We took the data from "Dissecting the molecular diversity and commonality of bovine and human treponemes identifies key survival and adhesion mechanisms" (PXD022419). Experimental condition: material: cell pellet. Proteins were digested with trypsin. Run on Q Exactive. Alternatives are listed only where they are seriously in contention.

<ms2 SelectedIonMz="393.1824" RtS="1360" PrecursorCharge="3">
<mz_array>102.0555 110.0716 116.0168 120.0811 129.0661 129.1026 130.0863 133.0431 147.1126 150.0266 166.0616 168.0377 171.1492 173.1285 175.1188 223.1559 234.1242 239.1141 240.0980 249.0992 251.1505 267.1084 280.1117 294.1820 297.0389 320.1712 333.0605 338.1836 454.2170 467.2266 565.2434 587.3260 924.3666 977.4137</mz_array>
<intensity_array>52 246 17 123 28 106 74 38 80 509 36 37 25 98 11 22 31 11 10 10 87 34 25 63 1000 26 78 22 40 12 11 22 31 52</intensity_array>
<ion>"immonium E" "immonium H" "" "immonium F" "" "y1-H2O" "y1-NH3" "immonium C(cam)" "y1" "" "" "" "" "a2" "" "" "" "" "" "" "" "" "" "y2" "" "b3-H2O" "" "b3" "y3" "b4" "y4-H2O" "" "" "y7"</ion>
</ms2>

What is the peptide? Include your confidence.
1. SLHEQEC[Carbamidomethyl]FK (99%)

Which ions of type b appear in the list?
b3 and b4.